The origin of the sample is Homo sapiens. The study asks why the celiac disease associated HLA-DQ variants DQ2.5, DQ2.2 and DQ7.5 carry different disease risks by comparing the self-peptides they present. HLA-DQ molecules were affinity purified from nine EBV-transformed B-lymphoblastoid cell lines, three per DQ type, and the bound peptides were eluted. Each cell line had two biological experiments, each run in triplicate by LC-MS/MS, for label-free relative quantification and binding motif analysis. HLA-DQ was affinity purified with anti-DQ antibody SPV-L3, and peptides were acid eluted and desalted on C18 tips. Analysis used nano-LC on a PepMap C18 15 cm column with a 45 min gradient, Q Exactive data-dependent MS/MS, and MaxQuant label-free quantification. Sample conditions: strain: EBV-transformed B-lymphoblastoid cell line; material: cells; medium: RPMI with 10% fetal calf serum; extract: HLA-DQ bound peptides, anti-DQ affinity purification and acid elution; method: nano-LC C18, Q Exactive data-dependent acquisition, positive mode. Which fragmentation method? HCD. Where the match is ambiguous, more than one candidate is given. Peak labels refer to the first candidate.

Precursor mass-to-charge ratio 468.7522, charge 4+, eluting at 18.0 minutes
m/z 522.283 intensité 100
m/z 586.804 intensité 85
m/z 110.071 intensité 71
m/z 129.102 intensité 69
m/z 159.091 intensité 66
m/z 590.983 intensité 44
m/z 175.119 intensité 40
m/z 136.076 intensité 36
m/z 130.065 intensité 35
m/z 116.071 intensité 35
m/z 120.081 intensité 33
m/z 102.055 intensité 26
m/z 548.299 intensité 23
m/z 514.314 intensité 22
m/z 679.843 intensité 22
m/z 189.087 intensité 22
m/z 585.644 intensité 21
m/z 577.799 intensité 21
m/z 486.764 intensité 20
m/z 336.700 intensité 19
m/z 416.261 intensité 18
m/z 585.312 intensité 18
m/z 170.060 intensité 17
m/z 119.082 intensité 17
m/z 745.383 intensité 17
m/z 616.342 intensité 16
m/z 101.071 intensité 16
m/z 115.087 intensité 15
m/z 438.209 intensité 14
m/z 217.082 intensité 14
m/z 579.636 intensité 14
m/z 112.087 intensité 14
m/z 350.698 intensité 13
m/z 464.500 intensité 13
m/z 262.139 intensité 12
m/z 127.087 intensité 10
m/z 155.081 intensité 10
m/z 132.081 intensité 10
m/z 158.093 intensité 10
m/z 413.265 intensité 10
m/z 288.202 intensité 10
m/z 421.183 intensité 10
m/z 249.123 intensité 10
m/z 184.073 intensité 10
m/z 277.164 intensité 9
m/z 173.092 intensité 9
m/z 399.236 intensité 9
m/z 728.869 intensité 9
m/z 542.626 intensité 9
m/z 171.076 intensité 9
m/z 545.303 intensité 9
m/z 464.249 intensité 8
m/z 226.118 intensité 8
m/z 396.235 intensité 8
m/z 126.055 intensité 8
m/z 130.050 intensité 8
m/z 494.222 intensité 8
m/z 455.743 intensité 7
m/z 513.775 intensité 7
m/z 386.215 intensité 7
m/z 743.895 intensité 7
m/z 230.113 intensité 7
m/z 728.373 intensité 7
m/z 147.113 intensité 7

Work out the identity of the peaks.
522.283 is y9++, 586.804 is y10++, 159.091 is imm W, 590.983 is y14+++, 175.119 is y1, 102.055 is imm E, 548.299 is y13+++, 514.314 is b4, 679.843 is y11++, 577.799 is y10-H2O++, 486.764 is y8++, 416.261 is y3, 745.383 is y6, 616.342 is y5, 101.071 is imm Q, 112.087 is imm R-NH3, 350.698 is b5++, 464.500 is prec-NH3++++, 158.093 is y1-NH3, 413.265 is int QRK, 288.202 is y2, 399.236 is y3-NH3, 728.869 is b12++, 545.303 is y4, 464.249 is prec-H2O++++, 513.775 is y9-NH3++, 386.215 is b3, 743.895 is y12++, 230.113 is b2

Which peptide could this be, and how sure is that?
TQRKWEAAREAEQLR 99%

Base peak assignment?
You are looking at y9++ at m/z 522.283, which corresponds to the last 9 residues (AAREAEQLR), charge 2+.